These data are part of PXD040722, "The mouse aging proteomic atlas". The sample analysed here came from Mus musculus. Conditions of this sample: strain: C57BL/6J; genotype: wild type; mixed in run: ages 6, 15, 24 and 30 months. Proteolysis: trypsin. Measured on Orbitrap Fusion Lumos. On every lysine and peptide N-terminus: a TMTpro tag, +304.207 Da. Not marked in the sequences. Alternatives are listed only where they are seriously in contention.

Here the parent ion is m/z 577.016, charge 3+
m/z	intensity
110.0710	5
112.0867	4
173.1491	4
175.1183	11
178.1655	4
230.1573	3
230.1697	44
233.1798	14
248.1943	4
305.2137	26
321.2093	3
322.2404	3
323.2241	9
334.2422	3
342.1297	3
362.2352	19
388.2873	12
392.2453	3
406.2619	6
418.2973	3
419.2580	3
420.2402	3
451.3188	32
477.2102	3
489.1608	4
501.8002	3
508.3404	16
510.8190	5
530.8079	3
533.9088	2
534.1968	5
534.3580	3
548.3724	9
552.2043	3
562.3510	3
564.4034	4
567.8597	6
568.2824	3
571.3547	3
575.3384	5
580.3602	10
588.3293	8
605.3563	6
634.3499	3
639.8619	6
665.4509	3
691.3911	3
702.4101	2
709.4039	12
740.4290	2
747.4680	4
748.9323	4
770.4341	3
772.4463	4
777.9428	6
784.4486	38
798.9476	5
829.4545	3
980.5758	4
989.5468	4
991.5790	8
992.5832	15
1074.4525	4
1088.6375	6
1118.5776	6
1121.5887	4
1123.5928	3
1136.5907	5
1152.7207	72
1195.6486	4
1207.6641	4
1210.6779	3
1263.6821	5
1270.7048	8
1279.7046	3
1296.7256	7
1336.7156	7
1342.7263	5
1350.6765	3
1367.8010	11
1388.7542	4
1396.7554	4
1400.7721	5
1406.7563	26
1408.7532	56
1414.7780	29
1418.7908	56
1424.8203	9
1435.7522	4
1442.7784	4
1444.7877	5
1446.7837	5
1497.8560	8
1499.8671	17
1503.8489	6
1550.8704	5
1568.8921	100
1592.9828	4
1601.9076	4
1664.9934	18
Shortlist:
* GPEKEEK (probable)
Formula: C58[13C]21H132N12[15N]6O23 | Theoretical neutral mass: 1728.0239 Da | Explained intensity: 15% | Bonds covered: 5 of 6 | Protein match: Nicotinamide N-methyltransferase (Nnmt, O55239) | Protein positions: 124-130 | Species: Mus musculus | Precursor neutral mass: 1728.026 Da
Peak annotations: 305.2137 (tag ion), 334.2422 (a1), 362.2352 (b1), 451.3188 (y1), 510.8190 (b4++), 562.3510 (y2-H2O), 571.3547 (y4++), 575.3384 (b5++), 580.3602 (y2), 588.3293 (b3), 639.8619 (b6++), 691.3911 (y3-H2O), 709.4039 (y3), 1367.8010 (y6)